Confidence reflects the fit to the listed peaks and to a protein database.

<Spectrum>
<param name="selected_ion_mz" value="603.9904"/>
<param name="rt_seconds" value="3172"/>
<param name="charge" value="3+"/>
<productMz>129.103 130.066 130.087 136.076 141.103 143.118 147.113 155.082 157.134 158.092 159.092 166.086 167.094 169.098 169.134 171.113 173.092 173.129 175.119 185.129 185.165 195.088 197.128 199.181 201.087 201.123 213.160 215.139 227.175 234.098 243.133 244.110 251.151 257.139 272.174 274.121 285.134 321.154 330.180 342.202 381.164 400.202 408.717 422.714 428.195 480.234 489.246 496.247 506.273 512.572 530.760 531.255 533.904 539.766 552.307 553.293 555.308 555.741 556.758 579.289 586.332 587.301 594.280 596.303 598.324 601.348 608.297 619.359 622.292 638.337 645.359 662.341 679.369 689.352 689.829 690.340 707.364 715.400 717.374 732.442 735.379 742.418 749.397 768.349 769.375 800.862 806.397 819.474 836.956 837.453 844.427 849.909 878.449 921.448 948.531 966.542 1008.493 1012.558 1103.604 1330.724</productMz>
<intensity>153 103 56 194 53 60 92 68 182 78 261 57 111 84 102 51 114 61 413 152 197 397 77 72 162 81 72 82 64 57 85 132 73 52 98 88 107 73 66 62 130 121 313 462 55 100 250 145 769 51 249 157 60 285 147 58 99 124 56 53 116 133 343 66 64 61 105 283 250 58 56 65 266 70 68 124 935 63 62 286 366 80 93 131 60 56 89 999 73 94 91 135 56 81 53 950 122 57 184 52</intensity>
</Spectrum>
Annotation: imm Y = 136.076 | int PA-CO = 141.103 | y1-NH3 = 158.092 | imm W = 159.092 | a2 = 167.094 | int PA = 169.098 | int SL-CO = 173.129 | y1 = 175.119 | b2 = 195.088 | int LL-CO = 199.181 | int SL = 201.123 | int LL = 227.175 | int GW = 244.110 | int LH = 251.151 | int HF-CO = 257.139 | int HF = 285.134 | y2-NH3 = 321.154 | b3 = 381.164 | int WVN = 400.202 | b7^2 = 422.714 | b4 = 480.234 | y4-NH3 = 489.246 | b8^2 = 496.247 | y4 = 506.273 | b9-H2O^2 = 530.760 | b9-NH3^2 = 531.255 | b9^2 = 539.766 | y9^2 = 552.307 | b10-H2O^2 = 587.301 | b5 = 594.280 | b10^2 = 596.303 | p-NH3^3 = 598.324 | y5 = 619.359 | a6 = 679.369 | b6-H2O = 689.352 | b6-NH3 = 690.340 | b6 = 707.364 | y12^2 = 715.400 | y6 = 732.442 | y7 = 819.474 | y14^2 = 836.956 | y14^2+i = 837.453 | b7 = 844.427 | y8-H2O = 948.531 | y8 = 966.542 | y9 = 1103.604 | y11 = 1330.724
Match: HGWVNLHFSLLPAYR, probability 99%
Modified residues: none
Formula: C87H124N24O19
Bond coverage: 12 of 14
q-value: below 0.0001
Protein match: Methionyl-tRNA formyltransferase (fmt, Q0RF89)
Location: 102-116
Organism: Frankia alni
Precursor neutral mass: 1808.949 Da

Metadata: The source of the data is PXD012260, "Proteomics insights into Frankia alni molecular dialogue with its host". The sample derives from Frankia alni ACN14a. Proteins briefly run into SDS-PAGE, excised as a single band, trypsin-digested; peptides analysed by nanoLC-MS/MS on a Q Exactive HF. Sample conditions: strain: ACN14a. Proteolytic enzyme: trypsin.